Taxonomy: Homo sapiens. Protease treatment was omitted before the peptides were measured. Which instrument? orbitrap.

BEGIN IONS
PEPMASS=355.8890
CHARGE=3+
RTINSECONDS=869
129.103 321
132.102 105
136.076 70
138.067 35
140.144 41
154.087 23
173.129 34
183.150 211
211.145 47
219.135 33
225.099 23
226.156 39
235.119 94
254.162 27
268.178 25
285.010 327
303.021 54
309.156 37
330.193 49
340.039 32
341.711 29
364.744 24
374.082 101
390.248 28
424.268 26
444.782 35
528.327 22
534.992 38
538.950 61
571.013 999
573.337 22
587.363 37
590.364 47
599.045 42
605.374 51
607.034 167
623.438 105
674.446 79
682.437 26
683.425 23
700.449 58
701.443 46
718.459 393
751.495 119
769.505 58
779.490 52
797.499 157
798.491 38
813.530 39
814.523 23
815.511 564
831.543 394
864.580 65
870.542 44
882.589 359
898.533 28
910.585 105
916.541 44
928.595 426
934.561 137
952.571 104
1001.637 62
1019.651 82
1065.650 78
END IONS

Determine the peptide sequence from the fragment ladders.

The precursor, m/z 355.8890 with charge state 3+, has neutral mass 1064.645 Da.

The y series goes from the C-terminus, and its starting value is water plus a proton (19.018):
y1 132.102: +113.084 = L/I
y2 219.135: +87.033 = S
y ion 590.364: +371.229 = unidentified residues
y ion 718.459: +128.095 = K
y ion 831.543: +113.084 = L/I
y ion 928.595: +97.052 = P
Remainder from the last y ion to MH+: 137.06 = H

The b series goes from the N-terminus, and its starting value is a proton (1.007):
b2 235.119: +234.112 = possibly A + Y, or F + S, or H + P (order not shown)
b ion 934.561: +699.442 = unidentified residues
From: last b ion; to: whole peptide (MH+ - H2O); difference: 113.08 = L/I

Combined: HPLK{371.229}SL. These steps give only the mass of each gap. Each L may be isoleucine.

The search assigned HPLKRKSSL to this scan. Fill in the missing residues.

RKS accounts for the 371.229 gap (calc. 371.228).
Calculated mass 1064.645 Da; observed 1064.645 Da.

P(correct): 99%
Peak labels: 928.595 -> y8+; 831.543 -> y7+; 718.459 -> y6+; 934.561 -> b8+; 910.585 -> y8-H2O+; 623.438 -> internal PLKRK; 132.102 -> y1+; 235.119 -> b2+; 1065.650 -> parent+; 700.449 -> y6-H2O+; 330.193 -> b3-H2O+; 590.364 -> y5+; 916.541 -> b8-H2O+; 813.530 -> y7-H2O+; 219.135 -> y2+; 424.268 -> b7++; 814.523 -> y7-NH3+; 573.337 -> y5-NH3+